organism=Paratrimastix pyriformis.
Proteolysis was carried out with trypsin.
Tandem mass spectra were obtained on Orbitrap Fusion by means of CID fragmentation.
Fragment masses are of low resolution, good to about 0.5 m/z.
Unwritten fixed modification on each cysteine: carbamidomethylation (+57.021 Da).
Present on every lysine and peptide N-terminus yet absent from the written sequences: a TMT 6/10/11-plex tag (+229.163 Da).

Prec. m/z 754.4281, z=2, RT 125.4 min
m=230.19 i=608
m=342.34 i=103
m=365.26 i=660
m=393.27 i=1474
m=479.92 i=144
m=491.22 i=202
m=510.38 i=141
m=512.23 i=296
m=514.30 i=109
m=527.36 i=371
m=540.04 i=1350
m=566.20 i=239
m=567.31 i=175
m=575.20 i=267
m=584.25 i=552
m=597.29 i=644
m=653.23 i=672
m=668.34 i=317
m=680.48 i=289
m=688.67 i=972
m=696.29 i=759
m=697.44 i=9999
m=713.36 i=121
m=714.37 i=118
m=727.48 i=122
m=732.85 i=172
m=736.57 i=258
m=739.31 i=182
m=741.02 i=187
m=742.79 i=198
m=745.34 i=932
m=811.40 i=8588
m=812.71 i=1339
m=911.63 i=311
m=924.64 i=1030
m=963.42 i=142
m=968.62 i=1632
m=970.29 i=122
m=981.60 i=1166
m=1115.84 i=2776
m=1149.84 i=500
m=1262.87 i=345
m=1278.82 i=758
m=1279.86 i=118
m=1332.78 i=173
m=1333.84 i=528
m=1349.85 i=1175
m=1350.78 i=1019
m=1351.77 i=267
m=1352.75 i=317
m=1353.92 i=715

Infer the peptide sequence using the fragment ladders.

The precursor m/z of 754.4281 at charge 2+ translates to a neutral mass of 1506.842 Da.

y ions: C-terminus first, starting mass water plus a proton (19.018):
y ion 527.36: +508.34 = residues left unassigned
y ion 584.25: +56.89 = G
y ion 697.44: +113.19 = L/I
y ion 812.71: +115.27 = D
y ion 911.63: +98.92 = V
y ion 968.62: +56.99 = G
y ion 1115.84: +147.22 = F
What is left from the last y ion to MH+: 392.01 = Y with the terminal +229.16

Stepping through the b ions from the N-terminus, beginning from a proton (1.007):
b1 393.27: +392.26 = Y with the terminal +229.16
b3 597.29: +204.02 = a gap (could be F + G, or G + M(+15.99), in either order)
b4 696.29: +99.00 = V
b5 811.40: +115.11 = D
b6 924.64: +113.24 = L/I
b7 981.60: +56.96 = G
b9 1149.84: +168.24 = a gap (could be A + P, in either order)
b10 1262.87: +113.03 = L/I
b11 1333.84: +70.97 = A
Remaining mass between the last b ion and MH+ - H2O: 156.00 = R

Sequence with mass gaps: YFGVDLG[168.24]LAR. L = Leu or Ile.

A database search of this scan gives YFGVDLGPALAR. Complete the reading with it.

PA accounts for the 168.24 gap (calc. 168.090).
Peptide mass: 1506.840 Da (calculated).

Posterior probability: 0.99
Peak labels: {"365.26": "a1", "393.27": "b1", "512.23": "a2", "527.36": "y5", "584.25": "y6", "597.29": "b3", "668.34": "a4", "680.48": "y7-NH3", "696.29": "b4", "697.44": "y7", "745.34": "prec-H2O++", "811.40": "b5", "812.71": "y8", "911.63": "y9", "924.64": "b6", "968.62": "y10", "981.60": "b7", "1115.84": "y11", "1149.84": "b9", "1262.87": "b10", "1333.84": "b11"}